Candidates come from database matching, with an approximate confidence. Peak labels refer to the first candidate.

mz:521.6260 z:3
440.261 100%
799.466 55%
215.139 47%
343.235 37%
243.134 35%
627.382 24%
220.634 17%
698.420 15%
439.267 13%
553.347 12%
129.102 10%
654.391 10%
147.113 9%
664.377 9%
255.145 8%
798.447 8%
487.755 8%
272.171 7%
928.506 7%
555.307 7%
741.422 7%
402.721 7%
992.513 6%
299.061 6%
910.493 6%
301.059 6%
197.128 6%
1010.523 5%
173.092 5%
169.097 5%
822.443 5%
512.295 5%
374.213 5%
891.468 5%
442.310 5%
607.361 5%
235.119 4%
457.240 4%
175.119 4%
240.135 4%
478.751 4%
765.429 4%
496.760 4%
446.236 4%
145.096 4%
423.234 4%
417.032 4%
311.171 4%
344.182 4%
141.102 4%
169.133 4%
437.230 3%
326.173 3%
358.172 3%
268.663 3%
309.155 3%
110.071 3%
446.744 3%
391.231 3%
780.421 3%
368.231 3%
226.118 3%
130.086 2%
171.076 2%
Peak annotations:
y1: 175.119
y2: 272.171
y4: 440.261
y4^2+: 220.634
y5: 553.347
y6: 654.391
y7: 741.422
y8: 798.447
b4: 368.231
b5: 439.267
b6^2+: 268.663
b7: 607.361
b8: 664.377
b9: 765.429
b10: 822.443
b12: 1010.523
y2-NH3: 255.145
y4-NH3: 423.234
b9-H2O^2+: 374.213
b10-H2O^2+: 402.721
b11-H2O: 891.468
b11-H2O^2+: 446.236
b12-H2O: 992.513
b12-H2O^2+: 496.760
int PA-CO: 141.102
int PA: 169.097
int TL-H2O: 197.128
int TL: 215.139
int PAG: 226.118
int PAA: 240.135
int PAAA: 311.171
Sequences that fit:
#1 KPAAAPAGTGSTLPAPR, probability 0.99
Mods: none; Theoretical neutral mass: 1561.8576 Da; Matched intensity: 52%; Species: Paracoccus denitrificans; Measured neutral mass: 1561.856 Da

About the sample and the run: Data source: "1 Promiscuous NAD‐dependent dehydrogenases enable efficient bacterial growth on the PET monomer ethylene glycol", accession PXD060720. Origin (species): Paracoccus denitrificans SD1. Sample details: material: cells. Protein cleavage by trypsin. The fragmentation method was HCD, and the measurements were made on Orbitrap Exploris 480.